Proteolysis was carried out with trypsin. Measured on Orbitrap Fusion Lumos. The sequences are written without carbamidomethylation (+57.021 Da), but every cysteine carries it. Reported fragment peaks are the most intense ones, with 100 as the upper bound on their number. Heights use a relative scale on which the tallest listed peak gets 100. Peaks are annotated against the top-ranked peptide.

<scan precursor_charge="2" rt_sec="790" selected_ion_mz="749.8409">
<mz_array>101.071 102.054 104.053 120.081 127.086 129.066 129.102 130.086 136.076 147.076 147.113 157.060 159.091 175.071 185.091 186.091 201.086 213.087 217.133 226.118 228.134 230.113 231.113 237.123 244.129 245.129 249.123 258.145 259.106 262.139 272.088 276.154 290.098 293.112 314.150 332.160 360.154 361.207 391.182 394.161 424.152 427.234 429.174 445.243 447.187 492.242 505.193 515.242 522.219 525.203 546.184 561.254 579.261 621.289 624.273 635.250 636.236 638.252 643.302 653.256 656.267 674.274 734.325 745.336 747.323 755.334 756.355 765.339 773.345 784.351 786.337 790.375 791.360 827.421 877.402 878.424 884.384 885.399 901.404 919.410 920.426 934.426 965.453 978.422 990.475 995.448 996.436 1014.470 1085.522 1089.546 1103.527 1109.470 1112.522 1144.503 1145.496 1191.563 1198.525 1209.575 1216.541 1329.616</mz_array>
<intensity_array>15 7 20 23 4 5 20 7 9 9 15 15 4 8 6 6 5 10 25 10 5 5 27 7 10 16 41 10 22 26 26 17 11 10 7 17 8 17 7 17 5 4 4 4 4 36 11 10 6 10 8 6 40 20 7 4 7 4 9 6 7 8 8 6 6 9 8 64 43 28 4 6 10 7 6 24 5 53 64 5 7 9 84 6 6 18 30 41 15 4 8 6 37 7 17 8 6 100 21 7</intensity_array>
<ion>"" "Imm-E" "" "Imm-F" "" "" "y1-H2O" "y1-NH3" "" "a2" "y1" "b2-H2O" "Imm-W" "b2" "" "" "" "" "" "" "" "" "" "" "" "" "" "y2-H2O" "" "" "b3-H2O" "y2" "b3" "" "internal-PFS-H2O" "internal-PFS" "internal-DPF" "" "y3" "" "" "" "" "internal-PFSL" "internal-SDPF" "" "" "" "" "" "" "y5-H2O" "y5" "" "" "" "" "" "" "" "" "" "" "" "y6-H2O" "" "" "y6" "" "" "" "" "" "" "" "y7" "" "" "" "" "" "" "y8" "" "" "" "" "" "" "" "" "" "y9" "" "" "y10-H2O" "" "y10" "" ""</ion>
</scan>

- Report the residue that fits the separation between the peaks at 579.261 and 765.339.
  Delta = 186.078; match: tryptophan (W) (residue mass 186.079).

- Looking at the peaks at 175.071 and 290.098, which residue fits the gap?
  Gap: 115.027 | Match: aspartate (D) | Residue mass: 115.027

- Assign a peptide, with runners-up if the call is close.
  SSDPFSLWSTDEK
Confidence in the match: near certain
Next best: nothing close

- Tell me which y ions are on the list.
  y1, y2, y3, y5, y6, y7, y8, y9 and y10.